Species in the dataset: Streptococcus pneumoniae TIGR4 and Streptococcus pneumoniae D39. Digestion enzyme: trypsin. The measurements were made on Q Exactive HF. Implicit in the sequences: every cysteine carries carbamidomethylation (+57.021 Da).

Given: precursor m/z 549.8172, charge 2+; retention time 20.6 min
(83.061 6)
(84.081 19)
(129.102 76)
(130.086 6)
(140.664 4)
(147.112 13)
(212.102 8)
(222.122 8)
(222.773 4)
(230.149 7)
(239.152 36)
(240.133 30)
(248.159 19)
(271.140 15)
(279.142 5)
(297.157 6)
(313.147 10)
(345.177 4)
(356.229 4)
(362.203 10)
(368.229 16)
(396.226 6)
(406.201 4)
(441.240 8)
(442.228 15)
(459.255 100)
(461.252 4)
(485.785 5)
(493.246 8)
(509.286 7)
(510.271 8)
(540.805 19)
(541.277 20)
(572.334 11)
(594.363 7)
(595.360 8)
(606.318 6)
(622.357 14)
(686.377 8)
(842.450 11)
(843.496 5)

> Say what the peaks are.
immonium K-NH3 at 84.081, y1-H2O at 129.102, y1-NH3 at 130.086, y1 at 147.112, int PN at 212.102, y2-H2O at 230.149, b2-H2O at 239.152, b2-NH3 at 240.133, y2 at 248.159, int GVN at 271.140, b3-NH3 at 297.157, int PNT at 313.147, y3-NH3 at 345.177, y3 at 362.203, b4-NH3 at 396.226, y4-H2O at 441.240, y4-NH3 at 442.228, y4 at 459.255, y9^2+ at 485.785, b5-H2O at 509.286, b5-NH3 at 510.271, p-H2O^2+ at 540.805, y5 at 572.334, b6-H2O at 622.357, y6 at 686.377

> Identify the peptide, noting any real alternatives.
QKGVNIPNTK 99%

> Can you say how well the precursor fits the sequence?
Referenced to the computed m/z of 549.8169, the error is +0.5 ppm.